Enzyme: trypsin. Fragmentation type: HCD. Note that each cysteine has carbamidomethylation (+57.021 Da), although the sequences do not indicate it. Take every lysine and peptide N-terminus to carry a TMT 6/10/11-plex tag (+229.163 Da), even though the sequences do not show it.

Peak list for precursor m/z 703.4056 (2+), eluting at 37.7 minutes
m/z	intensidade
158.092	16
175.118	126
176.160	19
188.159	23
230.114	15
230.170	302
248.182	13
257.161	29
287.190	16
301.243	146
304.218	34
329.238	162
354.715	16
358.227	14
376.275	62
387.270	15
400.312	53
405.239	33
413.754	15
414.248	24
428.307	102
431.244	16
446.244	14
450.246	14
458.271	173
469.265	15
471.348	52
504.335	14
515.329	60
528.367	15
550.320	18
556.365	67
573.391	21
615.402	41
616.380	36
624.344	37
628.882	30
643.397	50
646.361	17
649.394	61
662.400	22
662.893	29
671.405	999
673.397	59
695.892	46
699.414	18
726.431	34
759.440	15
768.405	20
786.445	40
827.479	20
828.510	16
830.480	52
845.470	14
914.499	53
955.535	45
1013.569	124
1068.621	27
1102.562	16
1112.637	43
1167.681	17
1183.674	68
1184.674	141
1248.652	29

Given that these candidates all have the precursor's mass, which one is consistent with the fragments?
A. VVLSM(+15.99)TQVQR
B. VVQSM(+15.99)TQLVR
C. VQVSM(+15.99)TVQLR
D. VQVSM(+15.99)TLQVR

B: VVQSM(+15.99)TQLVR.

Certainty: 0.99
Assignments:
175.118 y1 +R
387.270 y3 +LV
515.329 y4 +Q
616.380 y5 +T
329.238 b1 +V
428.307 b2 +V
556.365 b3 +Q
643.397 b4 +S
158.092 y1-NH3
257.161 y2-NH3
699.414 y6-CH4SO
786.445 y7-CH4SO
914.499 y8-CH4SO
1013.569 y9-CH4SO
726.431 b5-CH4SO
827.479 b6-CH4SO
955.535 b7-CH4SO
1068.621 b8-CH4SO
301.243 a1
400.312 a2
528.367 a3
615.402 a4
671.405 p-CH4SO^2+
230.170 intact tag